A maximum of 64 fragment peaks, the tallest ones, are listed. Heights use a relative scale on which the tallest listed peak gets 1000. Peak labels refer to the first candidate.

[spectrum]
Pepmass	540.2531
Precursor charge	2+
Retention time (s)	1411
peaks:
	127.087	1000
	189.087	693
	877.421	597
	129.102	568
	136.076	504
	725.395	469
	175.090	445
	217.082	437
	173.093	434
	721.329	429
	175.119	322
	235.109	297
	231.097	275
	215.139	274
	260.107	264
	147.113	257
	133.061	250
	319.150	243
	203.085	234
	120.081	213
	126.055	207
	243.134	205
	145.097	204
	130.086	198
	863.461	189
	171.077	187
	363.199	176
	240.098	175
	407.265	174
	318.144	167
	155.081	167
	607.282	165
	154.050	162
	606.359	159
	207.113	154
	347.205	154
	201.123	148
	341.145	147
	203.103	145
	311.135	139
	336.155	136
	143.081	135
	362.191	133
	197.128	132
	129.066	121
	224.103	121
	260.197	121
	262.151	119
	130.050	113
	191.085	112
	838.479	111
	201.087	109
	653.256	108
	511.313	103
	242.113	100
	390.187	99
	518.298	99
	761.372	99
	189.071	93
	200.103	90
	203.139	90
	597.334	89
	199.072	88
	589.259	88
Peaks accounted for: y1 at 175.119; y3 at 347.205; y5 at 607.282; y6 at 721.329; y8 at 877.421; b2 at 203.085; b3 at 260.107; a2 at 175.090
Suggested sequence: AMGVNMETAR [0.99]
Mods: none | Calculated monoisotopic mass: 1078.4899 Da | Share of listed intensity explained: 18% | Backbone bonds with an ion: 6 of 9 | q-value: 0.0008

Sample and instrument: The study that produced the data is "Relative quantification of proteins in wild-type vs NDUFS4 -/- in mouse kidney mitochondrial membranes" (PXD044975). The sample derives from Mus musculus. Kidney mitochondrial membranes (20 µg) digested with trypsin in 0.5% deoxycholate for 48 h; deoxycholate removed by ethyl acetate extraction; nano C18 reverse-phase LC, 84 min gradient; Q Exactive Plus, HCD top-10 DDA, label-free. Experimental condition: material: kidney mitochondrial membranes; genotype: Ndufs4 knockout (-/-); health: Leigh syndrome model; time: age 4-5 weeks. The protease used was trypsin. The experiment used HCD for fragmentation.